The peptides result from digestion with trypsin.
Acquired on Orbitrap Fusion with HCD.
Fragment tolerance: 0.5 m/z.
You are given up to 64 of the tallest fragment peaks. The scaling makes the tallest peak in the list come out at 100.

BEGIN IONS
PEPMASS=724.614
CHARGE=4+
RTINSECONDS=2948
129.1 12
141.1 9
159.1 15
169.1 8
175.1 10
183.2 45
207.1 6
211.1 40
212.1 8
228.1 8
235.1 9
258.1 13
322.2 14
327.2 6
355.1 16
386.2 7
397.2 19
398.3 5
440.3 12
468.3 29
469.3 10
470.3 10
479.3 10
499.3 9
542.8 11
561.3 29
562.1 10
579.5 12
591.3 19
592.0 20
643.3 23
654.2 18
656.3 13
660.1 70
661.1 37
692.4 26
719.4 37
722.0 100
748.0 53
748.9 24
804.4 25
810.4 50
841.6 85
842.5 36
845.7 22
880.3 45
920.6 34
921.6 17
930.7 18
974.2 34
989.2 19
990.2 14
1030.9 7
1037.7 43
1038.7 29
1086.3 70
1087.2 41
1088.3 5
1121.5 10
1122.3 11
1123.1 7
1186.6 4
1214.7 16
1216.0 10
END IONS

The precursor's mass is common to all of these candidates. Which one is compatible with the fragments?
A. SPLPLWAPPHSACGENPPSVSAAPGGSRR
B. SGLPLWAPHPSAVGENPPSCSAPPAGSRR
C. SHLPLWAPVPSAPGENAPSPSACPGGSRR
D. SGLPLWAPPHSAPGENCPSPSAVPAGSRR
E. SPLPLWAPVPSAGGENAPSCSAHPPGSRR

D fits best.

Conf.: 99%
Fragment matches: 159.1 [immonium W] | 175.1 [y1] | 258.1 [b3] | 322.2 [y6++] | 327.2 [a4] | 355.1 [b4] | 440.3 [a5] | 468.3 [b5] | 469.3 [b5 isotope] | 499.3 [y10++] | 542.8 [y11++] | 591.3 [y12++] | 643.3 [y6] | 656.3 [b13++] | 660.1 [y20+++] | 692.4 [y21+++] | 748.0 [y23+++] | 804.4 [b8-H2O or y24-H2O+++] | 810.4 [y24+++] | 841.6 [y17++] | 880.3 [y26+++] | 920.6 [y19++] | 989.2 [y20++] | 1037.7 [y21++] | 1086.3 [y22++] | 1121.5 [y23++] | 1186.6 [a12] | 1214.7 [y24++ or b12]